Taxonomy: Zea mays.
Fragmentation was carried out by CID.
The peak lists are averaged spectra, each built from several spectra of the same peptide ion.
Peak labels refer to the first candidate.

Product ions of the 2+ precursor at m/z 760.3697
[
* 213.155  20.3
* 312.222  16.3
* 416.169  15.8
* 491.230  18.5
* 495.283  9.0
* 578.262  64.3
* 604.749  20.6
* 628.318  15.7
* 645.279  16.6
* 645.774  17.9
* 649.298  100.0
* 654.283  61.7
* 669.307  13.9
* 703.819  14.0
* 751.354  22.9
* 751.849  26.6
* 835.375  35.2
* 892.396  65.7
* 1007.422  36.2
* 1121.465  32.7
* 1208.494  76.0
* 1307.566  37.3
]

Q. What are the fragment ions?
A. y4 (491.230) | y5 +S (578.262) | y6 +A (649.298) | y7 +W (835.375) | y8 +G (892.396) | y9 +D (1007.422) | y10 +N (1121.465) | y11 +S (1208.494) | y11++ (604.749) | y12 +V (1307.566) | y12++ (654.283) | y13++ +V (703.819) | b2 +LV (213.155) | b3 +V (312.222) | b6 +SND (628.318) | y12-H2O++ (645.279) | y12-NH3++ (645.774) | b5-H2O (495.283) | precursor-H2O++ (751.354) | precursor-NH3++ (751.849) | int(VSND) (416.169)

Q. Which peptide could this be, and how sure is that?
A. {"LVVSNDGWASC[Carbamidomethyl]GVR": "99%"}

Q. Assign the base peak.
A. m/z 649.298 is labelled y6, which refers to the last 6 residues (ASCGVR), charge 1+.

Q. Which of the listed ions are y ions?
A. y4, y5, y6, y7, y8, y9, y10, y11, y12 and y13.

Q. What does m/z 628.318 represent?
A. Ion b6 is the peak at m/z 628.318: the first 6 residues (LVVSND), charge 1+.

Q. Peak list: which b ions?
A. b2, b3 and b6.